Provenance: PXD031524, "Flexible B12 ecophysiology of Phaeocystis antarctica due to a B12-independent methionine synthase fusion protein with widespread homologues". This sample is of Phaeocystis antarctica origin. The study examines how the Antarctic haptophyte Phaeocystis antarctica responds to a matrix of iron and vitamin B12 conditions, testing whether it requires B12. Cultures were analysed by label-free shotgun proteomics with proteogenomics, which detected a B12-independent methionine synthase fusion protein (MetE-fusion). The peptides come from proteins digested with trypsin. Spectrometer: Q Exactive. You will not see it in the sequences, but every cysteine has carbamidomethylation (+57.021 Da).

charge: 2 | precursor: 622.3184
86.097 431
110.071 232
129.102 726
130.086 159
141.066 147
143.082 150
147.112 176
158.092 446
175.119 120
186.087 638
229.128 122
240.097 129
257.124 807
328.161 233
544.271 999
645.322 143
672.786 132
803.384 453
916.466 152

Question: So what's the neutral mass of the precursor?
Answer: Mass (neutral) 1242.622 Da, computed as (m/z − 1.00728) × 2.

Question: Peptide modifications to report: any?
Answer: No modifications to list.

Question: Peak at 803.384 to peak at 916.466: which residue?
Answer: The spacing of 113.082 matches leucine or isoleucine (L/I), whose residue mass is 113.084.

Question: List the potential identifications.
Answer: NAAALSATPGNEK (99%)

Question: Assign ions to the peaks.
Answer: 147.112 y1, 544.271 y5, 645.322 y6, 803.384 y8, 916.466 y9, 186.087 b2, 257.124 b3, 328.161 b4, 129.102 y1-H2O, 130.086 y1-NH3, 240.097 b3-NH3, 158.092 a2, 229.128 a3, 143.082 AA internal, 86.097 imm. L/I

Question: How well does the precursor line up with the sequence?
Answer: Expected m/z 622.3175; deviation +1.5 ppm.

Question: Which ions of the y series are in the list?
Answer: y1, y5, y6, y8 and y9.

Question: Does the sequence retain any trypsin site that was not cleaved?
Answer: Zero missed sites.